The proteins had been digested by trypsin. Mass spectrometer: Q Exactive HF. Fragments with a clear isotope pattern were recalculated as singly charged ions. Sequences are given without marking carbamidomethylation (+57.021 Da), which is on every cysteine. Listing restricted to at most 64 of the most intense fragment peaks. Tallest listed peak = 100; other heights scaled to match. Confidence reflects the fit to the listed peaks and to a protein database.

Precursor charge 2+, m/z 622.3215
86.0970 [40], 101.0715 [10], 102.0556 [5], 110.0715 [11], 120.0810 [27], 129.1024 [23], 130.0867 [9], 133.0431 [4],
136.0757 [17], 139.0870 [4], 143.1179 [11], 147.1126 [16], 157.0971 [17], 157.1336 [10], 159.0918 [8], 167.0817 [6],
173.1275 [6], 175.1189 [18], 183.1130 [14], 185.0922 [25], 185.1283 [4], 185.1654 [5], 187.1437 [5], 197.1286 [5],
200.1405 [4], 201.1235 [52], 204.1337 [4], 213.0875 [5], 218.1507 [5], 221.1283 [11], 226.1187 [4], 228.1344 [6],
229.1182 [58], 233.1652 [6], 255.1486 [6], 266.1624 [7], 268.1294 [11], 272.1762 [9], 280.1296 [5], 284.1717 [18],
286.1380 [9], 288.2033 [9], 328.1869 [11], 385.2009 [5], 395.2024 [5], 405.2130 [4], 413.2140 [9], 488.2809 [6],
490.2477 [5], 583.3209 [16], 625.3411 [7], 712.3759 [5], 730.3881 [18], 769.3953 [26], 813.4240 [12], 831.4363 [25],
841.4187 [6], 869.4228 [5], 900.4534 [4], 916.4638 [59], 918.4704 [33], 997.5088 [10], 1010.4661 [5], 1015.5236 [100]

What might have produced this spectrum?
1) LDPSTFGIEHK | 99%

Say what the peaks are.
immonium L/I 86.0970 | immonium E 102.0556 | immonium H 110.0715 | immonium F 120.0810 | y1-H2O 129.1024 | y1-NH3 130.0867 | y1 147.1126 | internal PS-CO 157.0971 | internal PS-H2O 167.0817 | internal PS 185.0922 | a2 201.1235 | internal DP 213.0875 | b2 229.1182 | y2-H2O 266.1624 | internal PST-H2O 268.1294 | y2 284.1717 | internal PST 286.1380 | y3-H2O 395.2024 | y3 413.2140 | y5 583.3209 | y6-H2O 712.3759 | y6 730.3881 | y8-H2O 900.4534 | y8 918.4704 | y9-H2O 997.5088 | y9 1015.5236

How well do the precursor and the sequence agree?
Calculated m/z 622.3195 implies an error of +3.2 ppm.

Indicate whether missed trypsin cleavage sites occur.
Zero missed sites.

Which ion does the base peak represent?
The ion observed at m/z 1015.5236 is y9. It represents the last 9 residues (PSTFGIEHK), charge 1+.

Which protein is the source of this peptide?
Tryptophan synthase beta chain-like PALP domain-containing protein (BJF96_g9635, A0AA44WA04), residues 134 to 144 (shared; other genes: 1).